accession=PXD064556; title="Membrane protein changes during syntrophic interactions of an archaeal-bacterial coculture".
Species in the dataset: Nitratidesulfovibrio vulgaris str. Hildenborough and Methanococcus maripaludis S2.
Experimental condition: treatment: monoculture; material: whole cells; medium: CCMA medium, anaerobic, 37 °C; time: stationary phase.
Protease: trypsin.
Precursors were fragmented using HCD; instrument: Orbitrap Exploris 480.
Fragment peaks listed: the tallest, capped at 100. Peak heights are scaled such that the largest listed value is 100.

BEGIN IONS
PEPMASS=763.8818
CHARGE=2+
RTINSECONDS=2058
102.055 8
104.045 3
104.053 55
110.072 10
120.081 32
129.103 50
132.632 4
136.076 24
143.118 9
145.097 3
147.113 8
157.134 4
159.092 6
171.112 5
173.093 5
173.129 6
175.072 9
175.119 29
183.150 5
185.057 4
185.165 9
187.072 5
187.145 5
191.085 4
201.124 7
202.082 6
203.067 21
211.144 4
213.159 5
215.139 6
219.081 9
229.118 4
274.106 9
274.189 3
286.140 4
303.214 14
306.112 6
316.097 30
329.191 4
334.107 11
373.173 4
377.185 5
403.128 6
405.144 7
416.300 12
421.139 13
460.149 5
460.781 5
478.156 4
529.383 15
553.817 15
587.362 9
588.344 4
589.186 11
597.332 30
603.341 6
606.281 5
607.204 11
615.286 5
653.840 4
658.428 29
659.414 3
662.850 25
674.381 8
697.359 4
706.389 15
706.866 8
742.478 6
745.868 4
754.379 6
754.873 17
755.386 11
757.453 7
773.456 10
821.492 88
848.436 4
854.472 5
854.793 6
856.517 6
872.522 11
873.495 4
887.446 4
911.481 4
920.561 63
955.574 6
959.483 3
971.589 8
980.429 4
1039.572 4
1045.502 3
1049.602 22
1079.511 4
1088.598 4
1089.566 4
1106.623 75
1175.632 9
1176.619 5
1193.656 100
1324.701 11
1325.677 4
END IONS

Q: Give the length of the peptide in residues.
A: It has 13 residues.

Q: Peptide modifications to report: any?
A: No reportable modification.

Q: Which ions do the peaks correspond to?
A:
y1 175.119
y2 303.214
y3 416.300
y4 529.383
y5 658.428
y6 821.492
y7 920.561
y7^2 460.781
y8 1049.602
y9 1106.623
y9^2 553.817
y10 1193.656
y10^2 597.332
y11 1324.701
y11^2 662.850
b2 203.067
b3 334.107
b4 421.139
b5 478.156
b6 607.204
y10-H2O 1175.632
y10-NH3 1176.619
y11-H2O^2 653.840
y12-H2O^2 697.359
b2-H2O 185.057
b3-H2O 316.097
b4-H2O 403.128
b5-H2O 460.149
b6-H2O 589.186
a2 175.072
a3 306.112
parent-H2O^2 754.873
int. GE 187.072
int. SM-CO 191.085
int. EV-CO 201.124
int. SM 219.081
int. EV 229.118
int. SGE 274.106
int. GEV 286.140
int. SGEV 373.173
int. MSGE 405.144
E immonium 102.055
M immonium 104.053
Y immonium 136.076

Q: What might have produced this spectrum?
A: DSMSGEVYELLKR
Certainty: very strong, 99%
Other candidates: none close